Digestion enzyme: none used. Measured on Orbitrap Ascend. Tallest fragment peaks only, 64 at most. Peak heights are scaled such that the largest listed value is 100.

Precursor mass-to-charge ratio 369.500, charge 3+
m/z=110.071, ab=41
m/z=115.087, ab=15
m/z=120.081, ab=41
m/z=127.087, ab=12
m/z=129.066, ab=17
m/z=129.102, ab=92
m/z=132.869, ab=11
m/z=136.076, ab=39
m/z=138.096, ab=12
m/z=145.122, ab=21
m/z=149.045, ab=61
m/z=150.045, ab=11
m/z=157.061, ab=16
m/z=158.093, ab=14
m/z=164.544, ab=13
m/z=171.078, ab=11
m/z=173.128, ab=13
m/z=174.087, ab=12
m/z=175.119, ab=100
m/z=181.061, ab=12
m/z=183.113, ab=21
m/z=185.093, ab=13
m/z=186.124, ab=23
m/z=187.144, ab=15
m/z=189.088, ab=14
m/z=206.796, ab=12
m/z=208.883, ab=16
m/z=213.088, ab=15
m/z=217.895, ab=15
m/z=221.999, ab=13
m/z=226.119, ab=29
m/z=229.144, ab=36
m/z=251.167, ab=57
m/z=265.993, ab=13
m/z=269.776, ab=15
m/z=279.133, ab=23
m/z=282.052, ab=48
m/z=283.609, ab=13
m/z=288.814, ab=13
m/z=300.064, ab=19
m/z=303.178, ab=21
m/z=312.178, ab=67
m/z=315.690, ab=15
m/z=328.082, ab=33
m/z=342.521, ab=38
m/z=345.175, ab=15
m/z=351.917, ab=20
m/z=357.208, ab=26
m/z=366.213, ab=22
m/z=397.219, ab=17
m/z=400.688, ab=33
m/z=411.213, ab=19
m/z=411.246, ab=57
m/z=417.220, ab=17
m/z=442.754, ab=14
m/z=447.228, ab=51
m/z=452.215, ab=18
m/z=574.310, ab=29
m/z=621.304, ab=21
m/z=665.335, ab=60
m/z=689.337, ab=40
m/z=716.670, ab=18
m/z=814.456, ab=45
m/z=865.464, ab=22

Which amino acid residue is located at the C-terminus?
Arginine, i.e. R.

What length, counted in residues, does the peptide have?
Residues: 9.

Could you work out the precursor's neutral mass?
That works out to 1105.478 Da: (m/z − 1.00728) × 3.

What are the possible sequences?
NSSEDYVHR 99%

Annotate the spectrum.
175.119,y1
312.178,y2
411.246,y3
110.071,imm(H)
689.337,y5
136.076,imm(Y)
400.688,y6-H2O²⁺
574.310,y4
345.175,y5²⁺
158.093,y1-NH3
174.087,a2